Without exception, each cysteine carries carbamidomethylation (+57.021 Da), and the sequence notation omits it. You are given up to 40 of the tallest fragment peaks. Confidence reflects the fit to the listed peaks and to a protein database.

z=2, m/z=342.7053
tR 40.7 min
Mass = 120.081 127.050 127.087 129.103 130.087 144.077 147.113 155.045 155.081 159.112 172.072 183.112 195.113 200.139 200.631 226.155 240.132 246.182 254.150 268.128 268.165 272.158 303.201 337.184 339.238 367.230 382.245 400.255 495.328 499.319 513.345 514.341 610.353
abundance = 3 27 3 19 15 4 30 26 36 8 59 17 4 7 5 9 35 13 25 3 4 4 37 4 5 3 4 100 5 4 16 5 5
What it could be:
* GNLPGVK, probability 95%
Modifications: none; Chemical formula: C30H53N9O9; Precursor error: -0.8 ppm; Matched intensity: 74%; Bonds covered: 5 of 6; Protein match: Prolyl 4-hydroxylase subunit alpha-1 (P4ha1, P54001); Organism: Rattus norvegicus
Peak annotations:
int. PG-CO: 127.09
y1-H2O: 129.10
y1-NH3: 130.09
a2: 144.08
y1: 147.11
b2-NH3: 155.05
int. PG: 155.08
b2: 172.07
y4²⁺: 200.63
y2: 246.18
int. PGV: 254.15
b3-NH3: 268.13
int. LPG: 268.17
y3: 303.20
y4-H2O: 382.25
y4: 400.26
y5: 513.35
y6-NH3: 610.35

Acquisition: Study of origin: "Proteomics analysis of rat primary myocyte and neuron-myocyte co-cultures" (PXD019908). Derived from Rattus norvegicus. The sample: material: neonatal cardiomyocyte and sympathetic neuron co-culture cells; treatment: co-culture with sympathetic stellate neurons. Protease used: trypsin. What were the spectra measured on? Q Exactive.